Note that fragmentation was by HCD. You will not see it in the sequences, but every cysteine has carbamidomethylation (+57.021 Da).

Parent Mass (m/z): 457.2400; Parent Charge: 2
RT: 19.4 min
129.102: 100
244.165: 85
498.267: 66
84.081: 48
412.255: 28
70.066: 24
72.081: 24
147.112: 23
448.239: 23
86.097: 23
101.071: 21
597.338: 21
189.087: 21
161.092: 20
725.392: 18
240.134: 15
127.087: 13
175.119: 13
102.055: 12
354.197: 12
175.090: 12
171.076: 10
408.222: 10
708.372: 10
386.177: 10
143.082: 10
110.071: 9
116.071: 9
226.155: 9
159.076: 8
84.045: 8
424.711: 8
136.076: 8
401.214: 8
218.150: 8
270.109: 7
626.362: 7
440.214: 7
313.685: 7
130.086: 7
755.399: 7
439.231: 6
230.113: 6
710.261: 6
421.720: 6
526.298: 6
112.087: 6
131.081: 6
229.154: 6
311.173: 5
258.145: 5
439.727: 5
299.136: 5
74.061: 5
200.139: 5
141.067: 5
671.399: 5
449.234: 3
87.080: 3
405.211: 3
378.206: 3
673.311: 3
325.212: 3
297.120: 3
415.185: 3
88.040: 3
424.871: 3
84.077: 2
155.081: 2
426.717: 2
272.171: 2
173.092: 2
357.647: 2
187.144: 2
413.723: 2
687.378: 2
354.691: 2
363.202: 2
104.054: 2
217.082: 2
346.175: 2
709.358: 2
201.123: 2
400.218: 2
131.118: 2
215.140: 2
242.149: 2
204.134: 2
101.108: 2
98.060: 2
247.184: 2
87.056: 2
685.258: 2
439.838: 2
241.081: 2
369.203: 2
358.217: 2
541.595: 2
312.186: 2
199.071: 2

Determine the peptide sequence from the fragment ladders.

Precursor at m/z 457.2400 and 2+, hence neutral mass 912.465 Da.

For the y series, read from the C-terminus and start from water plus a proton (19.018):
y1 147.112: +128.094 = K
y2 218.150: +71.038 = A
y4 412.255: +194.105 = a gap consistent with P + P
y5 526.298: +114.043 = N
y6 597.338: +71.040 = A
y7 725.392: +128.054 = Q
Delta (MH+ - last y): 188.08 = maybe G + M, or S + T; order not shown

That gives {188.08}QAN{194.105}AK; these steps do not settle the rest.

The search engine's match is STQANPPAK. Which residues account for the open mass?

188.08 = ST (calculated 188.080)
194.105 = PP (calculated 194.106)
The whole peptide comes to 912.466 Da, against 912.465 measured.

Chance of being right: 99%
Labelled peaks: 70.066 imm P | 74.061 imm T | 84.045 imm Q-NH3 | 84.081 imm K-NH3 | 87.056 imm N | 101.071 imm Q | 101.108 imm K | 129.102 y1-H2O | 130.086 y1-NH3 | 147.112 y1 | 161.092 a2 | 171.076 b2-H2O | 189.087 b2 | 200.139 y2-H2O | 201.123 y2-NH3 | 218.150 y2 | 299.136 b3-H2O | 354.691 y7-NH3^2 | 363.202 y7^2 | 405.211 y8-NH3^2 | 412.255 y4 | 413.723 y8^2 | 448.239 precursor-H2O^2 | 526.298 y5 | 597.338 y6 | 708.372 y7-NH3 | 725.392 y7